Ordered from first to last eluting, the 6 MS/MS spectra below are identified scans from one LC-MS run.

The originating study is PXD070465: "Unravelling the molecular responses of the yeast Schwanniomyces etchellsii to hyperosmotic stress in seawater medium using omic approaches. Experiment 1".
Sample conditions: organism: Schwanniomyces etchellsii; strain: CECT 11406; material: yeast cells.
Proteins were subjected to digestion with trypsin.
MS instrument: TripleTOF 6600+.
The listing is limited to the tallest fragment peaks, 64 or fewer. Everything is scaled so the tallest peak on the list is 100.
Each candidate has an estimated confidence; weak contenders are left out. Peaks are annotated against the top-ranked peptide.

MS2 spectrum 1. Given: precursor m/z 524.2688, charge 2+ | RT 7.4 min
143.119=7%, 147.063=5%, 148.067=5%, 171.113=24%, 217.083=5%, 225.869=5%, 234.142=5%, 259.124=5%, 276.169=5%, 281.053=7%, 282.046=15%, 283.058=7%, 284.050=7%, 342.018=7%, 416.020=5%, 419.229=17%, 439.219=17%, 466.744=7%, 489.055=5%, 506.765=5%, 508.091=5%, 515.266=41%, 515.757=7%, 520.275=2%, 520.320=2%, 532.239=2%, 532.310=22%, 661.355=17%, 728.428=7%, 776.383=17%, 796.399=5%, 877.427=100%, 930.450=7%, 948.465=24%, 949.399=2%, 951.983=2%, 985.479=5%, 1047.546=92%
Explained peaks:
y2 +SK: 234.142
y4 +GQ: 419.229
y5 +L: 532.310
y6 +E: 661.355
y7 +D: 776.383
y8 +T: 877.427
y8^2: 439.219
y9 +A: 948.465
b2 +VA: 171.113
y9-H2O: 930.450
a2: 143.119
prec-H2O^2: 515.266
prec-NH3^2: 515.757
int TD: 217.083
Match: VATDELGQSK (almost certain, 99%)

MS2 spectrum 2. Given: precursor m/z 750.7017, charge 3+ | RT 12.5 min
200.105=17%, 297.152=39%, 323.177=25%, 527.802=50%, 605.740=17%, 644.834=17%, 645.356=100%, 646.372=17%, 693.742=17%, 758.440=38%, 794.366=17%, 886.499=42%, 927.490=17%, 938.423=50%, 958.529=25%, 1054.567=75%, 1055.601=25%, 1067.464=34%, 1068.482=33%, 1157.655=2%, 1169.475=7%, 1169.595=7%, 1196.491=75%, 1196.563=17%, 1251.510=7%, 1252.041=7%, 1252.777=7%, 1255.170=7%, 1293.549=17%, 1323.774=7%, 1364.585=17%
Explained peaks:
y6: 645.356
y6^2: 323.177
y7 +L: 758.440
y8 +Q: 886.499
y10^2 +PA: 527.802
b8: 938.423
b9 +E: 1067.464
b10 +E: 1196.491
b11 +P: 1293.549
b12 +A: 1364.585
b14-H2O^2: 794.366
Match: IVQHEDTDEEPAQLPNTVSK (highly likely, 90%)

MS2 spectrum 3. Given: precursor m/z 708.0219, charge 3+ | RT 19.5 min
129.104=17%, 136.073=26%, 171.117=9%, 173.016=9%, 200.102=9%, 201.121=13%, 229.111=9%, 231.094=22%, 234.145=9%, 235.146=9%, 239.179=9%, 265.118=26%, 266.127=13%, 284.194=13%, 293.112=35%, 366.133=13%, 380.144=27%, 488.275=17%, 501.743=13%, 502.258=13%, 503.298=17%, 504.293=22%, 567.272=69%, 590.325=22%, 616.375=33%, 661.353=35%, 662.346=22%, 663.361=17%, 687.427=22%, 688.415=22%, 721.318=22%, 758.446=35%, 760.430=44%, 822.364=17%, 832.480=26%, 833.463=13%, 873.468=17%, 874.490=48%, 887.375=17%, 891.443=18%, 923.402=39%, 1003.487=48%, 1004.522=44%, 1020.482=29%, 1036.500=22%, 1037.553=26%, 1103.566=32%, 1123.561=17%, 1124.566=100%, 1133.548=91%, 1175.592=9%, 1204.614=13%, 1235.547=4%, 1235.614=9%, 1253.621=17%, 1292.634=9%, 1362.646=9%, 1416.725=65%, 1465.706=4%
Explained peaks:
y2 +SK: 234.145
y5 +QEV: 590.325
y6 +A: 661.353
y7 +V: 760.430
y10 +GDA: 1003.487
y10^2: 502.258
b9: 891.443
b10 +E: 1020.482
b14: 1362.646
y1-H2O: 129.104
b10-H2O^2: 501.743
a2: 201.121
Match: DLKGTSSTTEVGDAVAQEVSK (highly likely, 90%)

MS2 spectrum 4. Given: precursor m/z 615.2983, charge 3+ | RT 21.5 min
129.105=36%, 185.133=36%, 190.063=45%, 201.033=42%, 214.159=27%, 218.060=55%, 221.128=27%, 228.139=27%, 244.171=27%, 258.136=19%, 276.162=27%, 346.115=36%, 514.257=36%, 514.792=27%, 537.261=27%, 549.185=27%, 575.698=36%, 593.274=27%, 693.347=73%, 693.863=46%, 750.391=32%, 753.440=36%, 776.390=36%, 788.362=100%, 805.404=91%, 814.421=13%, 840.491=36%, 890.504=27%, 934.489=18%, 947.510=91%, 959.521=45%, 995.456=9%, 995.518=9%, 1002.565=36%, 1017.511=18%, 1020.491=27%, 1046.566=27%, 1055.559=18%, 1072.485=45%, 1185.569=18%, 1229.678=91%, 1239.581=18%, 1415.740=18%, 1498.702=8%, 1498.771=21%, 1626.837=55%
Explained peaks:
y6: 788.362
y8 +FH: 1072.485
y9 +L: 1185.569
y11^2 +SL: 693.347
y12 +L: 1498.771
y13 +Q: 1626.837
b2 +GC[+57.0215]: 218.060
b3 +Q: 346.115
y13-NH3^2: 805.404
a2: 190.063
Match: GC[+57.0215]QLSLLFHPHYDEK (highly likely, 90%)

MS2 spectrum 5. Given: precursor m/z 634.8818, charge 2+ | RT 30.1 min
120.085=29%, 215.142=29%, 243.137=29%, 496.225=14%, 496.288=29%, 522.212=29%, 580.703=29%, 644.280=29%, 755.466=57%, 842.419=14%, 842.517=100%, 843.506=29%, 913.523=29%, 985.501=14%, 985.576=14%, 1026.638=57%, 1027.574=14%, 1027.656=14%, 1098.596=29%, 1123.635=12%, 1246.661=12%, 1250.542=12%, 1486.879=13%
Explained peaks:
y7: 755.466
y8 +S: 842.517
y10 +LA: 1026.638
b2 +EL: 243.137
a2: 215.142
Match: ELLASPIASLVR (highly likely, 90%)

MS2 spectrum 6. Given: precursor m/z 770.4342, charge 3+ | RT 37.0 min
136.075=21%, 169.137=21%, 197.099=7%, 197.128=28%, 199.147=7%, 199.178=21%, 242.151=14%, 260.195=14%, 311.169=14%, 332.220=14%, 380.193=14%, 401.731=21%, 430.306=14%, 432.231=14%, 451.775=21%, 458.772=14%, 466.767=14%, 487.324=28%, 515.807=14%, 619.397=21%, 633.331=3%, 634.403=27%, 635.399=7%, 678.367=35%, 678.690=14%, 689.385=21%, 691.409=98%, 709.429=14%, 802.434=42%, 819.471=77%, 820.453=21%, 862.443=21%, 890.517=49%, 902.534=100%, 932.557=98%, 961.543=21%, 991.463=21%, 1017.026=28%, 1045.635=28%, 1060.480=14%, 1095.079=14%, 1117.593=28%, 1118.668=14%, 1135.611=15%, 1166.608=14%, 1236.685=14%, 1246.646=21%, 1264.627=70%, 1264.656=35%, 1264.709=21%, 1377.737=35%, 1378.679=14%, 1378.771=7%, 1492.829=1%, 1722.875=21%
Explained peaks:
y2 +IK: 260.195
y4 +VA: 430.306
y5 +G: 487.324
y6 +F: 634.403
y7 +G: 691.409
y8 +Q: 819.471
y9 +L: 932.557
y10 +I: 1045.635
b2 +VV: 199.147
b6: 619.397
b9 +VGD: 890.517
b10 +A: 961.543
b12 +SS: 1135.611
b13 +E: 1264.656
b14 +I: 1377.737
b14^2: 689.385
y8-NH3: 802.434
y8-NH3^2: 401.731
b12-H2O: 1117.593
b13-H2O: 1246.646
b21-NH3^2: 1017.026
int LQ: 242.151
Match: VVGLHLVGDASSEILQGFGVAIK (almost certain, 98%)